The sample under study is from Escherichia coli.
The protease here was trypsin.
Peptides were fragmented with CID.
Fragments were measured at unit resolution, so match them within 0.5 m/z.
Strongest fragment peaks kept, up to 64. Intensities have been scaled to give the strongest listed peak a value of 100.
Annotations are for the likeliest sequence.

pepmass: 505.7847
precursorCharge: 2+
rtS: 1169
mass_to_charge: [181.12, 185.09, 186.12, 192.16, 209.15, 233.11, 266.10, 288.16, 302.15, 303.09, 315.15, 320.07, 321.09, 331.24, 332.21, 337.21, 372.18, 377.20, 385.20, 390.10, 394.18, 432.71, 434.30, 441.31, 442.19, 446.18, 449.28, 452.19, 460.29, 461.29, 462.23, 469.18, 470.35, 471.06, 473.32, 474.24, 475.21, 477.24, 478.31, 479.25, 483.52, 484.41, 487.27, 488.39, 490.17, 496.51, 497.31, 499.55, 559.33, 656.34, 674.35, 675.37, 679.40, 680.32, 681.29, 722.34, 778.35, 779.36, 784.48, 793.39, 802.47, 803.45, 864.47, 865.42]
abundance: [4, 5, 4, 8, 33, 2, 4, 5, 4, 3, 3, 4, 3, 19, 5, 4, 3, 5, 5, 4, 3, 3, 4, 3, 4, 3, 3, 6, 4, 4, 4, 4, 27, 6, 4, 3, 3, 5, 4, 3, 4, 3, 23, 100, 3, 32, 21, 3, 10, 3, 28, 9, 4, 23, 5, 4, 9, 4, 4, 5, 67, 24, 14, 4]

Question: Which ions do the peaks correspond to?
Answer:
331.24,y3
446.18,y4
559.33,y5
674.35,y6
802.47,y7
470.35,y8++
209.15,b2
337.21,b3
452.19,b4
680.32,b6
793.39,b7
864.47,b8
656.34,y6-H2O
784.48,y7-H2O
320.07,b3-NH3
434.30,b4-H2O
181.12,a2
496.51,precursor-H2O++
675.37,y6 M+1
681.29,b6 M+1
803.45,y7 M+1
865.42,b8 M+1

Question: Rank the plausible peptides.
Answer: AHKDLDLAK
Probability: 0.99
Close rivals: nothing close

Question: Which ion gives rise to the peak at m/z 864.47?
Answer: m/z 864.47, ion b8, the first 8 residues (AHKDLDLA), charge 1+.

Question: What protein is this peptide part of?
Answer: ATP synthase subunit b (atpF, P0ABA2), residues 50 to 58.

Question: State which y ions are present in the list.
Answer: y3, y4, y5, y6, y7 and y8.